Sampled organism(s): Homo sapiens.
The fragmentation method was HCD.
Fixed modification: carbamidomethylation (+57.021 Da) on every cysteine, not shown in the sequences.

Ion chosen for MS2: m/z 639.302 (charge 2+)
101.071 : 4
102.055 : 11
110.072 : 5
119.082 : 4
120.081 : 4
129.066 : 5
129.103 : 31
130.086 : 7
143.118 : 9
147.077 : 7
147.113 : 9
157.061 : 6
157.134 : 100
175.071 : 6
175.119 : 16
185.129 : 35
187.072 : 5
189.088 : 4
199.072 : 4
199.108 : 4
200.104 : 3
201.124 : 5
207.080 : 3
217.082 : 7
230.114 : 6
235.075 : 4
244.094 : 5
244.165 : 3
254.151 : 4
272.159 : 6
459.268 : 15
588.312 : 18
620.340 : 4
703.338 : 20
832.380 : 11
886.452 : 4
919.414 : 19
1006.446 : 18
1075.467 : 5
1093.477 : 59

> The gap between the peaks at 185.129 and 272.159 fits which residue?
Measured gap 87.030 versus residue mass 87.032: a match to serine (S).

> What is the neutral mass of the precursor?
1276.589 Da, which is the difference m/z − 1.00728 multiplied by 2.

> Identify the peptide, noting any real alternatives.
- AISSSEDEGNLR (99%)

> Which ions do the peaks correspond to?
175.119: y1 | 459.268: y4 | 588.312: y5 | 703.338: y6 | 832.380: y7 | 919.414: y8 | 1006.446: y9 | 1093.477: y10 | 185.129: b2 | 272.159: b3 | 1075.467: y10-H2O | 254.151: b3-H2O | 157.134: a2 | 244.165: a3 | 147.077: internal SS-CO | 157.061: internal SS-H2O | 175.071: internal SS | 187.072: internal EG | 189.088: internal SE-CO | 199.072: internal SE-H2O | 201.124: internal IS | 217.082: internal SE | 102.055: immonium E